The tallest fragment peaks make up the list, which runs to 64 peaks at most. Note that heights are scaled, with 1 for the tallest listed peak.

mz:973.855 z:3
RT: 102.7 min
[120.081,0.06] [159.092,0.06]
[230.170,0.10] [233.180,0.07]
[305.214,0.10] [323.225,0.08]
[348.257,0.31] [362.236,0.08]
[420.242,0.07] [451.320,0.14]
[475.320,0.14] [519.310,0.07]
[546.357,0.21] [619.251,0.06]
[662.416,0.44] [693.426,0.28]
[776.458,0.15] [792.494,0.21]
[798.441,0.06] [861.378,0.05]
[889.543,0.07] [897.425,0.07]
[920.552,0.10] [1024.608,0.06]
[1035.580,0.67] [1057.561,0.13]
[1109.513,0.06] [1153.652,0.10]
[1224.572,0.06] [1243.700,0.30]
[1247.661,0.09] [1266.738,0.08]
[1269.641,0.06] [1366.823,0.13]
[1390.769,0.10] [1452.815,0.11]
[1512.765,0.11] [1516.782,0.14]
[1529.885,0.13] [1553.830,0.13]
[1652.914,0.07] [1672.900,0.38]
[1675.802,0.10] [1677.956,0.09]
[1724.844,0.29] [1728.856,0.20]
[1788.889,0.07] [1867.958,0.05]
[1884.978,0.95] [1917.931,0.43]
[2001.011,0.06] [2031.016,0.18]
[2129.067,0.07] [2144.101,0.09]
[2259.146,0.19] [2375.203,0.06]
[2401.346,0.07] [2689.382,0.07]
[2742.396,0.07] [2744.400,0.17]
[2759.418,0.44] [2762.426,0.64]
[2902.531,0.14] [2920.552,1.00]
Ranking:
- [TMTpro]-GLAFVQDPDGYWIEILNPNK[TMTpro] with a sodium ion in place of a proton (+21.982 Da); the site is not settled 90%
Taxon: Rattus norvegicus
Observed mass: 2918.543 Da
What each peak is:
1884.978,y13
1035.580,b7
662.416,y3
1917.931,b14
1672.900,y11
693.426,b4
792.494,b5
546.357,b3
2031.016,b15
776.458,y4
475.320,b2
451.320,y1
1452.815,y9
1153.652,y7
305.214,intact tag
920.552,b6
1247.661,b9
2144.101,b16
1266.738,y8
362.236,b1
889.543,y5
159.092,W immonium
120.081,F immonium
619.251,int(PDGYW)
1867.958,y13-NH3

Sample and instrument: The sample comes from Rattus norvegicus. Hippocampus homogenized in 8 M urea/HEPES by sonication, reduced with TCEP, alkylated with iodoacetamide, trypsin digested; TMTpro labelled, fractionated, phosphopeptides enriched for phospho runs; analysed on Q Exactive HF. Experimental condition: material: hippocampus; time: aged (70 weeks old at start); tmt mix: ethanol gavage and water gavage rats; fraction: 10. Proteins were digested with trypsin. Acquisition instrument: Q Exactive HF.